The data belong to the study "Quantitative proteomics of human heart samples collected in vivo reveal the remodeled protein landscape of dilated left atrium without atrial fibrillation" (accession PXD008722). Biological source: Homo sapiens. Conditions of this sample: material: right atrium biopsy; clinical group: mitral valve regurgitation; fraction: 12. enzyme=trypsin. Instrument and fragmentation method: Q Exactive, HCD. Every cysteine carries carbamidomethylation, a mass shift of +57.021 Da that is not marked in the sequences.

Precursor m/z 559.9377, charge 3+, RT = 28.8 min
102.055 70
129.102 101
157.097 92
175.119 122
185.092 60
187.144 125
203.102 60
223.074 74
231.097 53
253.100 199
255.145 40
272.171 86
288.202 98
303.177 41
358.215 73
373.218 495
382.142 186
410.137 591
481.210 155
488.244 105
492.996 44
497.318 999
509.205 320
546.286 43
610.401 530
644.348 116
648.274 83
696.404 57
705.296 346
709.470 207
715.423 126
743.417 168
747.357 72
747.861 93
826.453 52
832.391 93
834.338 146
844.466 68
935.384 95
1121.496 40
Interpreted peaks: y1 +R at 175.119, y3 +PT at 373.218, y4 +D at 488.244, y5 +C at 648.274, y6 +G at 705.296, y7 +E at 834.338, y8 +T at 935.384, y13(2+) at 747.357, b2 +SP at 185.092, b6 at 644.348, b7 +V at 743.417, b8 +T at 844.466, b8-18 at 826.453, a2 at 157.097, a7 at 715.423, imm. E at 102.055, y13(2+) iso1 at 747.861
Hits:
1. SPFRVGVTEGCDPTR (99%)
Modifications: only the fixed ones; Chemical formula: C70H112N22O24S; Precursor mass error: -1.7 ppm; Cleavages seen: 9 of 14; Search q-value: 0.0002; Source protein: Filamin-C (FLNC, Q14315); Residues: 1338-1352; Species: Homo sapiens